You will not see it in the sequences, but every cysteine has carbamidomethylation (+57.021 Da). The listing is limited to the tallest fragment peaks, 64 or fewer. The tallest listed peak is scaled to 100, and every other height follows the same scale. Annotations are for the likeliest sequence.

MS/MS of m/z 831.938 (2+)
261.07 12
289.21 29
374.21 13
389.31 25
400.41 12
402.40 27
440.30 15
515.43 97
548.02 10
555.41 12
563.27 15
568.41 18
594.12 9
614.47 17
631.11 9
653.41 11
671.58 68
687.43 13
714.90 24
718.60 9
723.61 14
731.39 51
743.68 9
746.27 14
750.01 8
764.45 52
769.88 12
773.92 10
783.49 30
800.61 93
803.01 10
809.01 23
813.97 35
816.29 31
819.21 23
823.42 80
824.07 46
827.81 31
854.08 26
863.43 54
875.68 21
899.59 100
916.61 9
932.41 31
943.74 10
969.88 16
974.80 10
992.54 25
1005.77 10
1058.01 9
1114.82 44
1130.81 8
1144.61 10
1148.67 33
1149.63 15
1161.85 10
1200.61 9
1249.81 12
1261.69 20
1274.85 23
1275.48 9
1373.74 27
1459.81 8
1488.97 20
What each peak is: 289.21 -> y2, 402.40 -> y3, 515.43 -> y4, 614.47 -> y5, 671.58 -> y6, 714.90 -> y13++, 764.45 -> b7, 800.61 -> y7, 863.43 -> b8, 899.59 -> y8, 992.54 -> b9, 1148.67 -> b11, 1149.63 -> b11 isotope, 1261.69 -> b12, 1488.97 -> b14
Interpretation: AYDEDGIVEGVILNR
Confidence: 99%
Other contenders: -
Elemental formula: C72H115N19O26
Monoisotopic mass: 1661.8261 Da
Share of listed intensity explained: 43%
Taxon: Desulfonema limicola
Observed mass: 1661.861 Da
Residues the ladder does not order: A1-Y2, D3-I7

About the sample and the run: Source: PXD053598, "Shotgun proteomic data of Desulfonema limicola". Sample origin: Desulfonema limicola str. Jadebusen. Proteolysis: trypsin. The experiment used Bruker Daltonics amaZon series as its mass spectrometer. Fragments were measured at unit resolution, so match them within 0.5 m/z.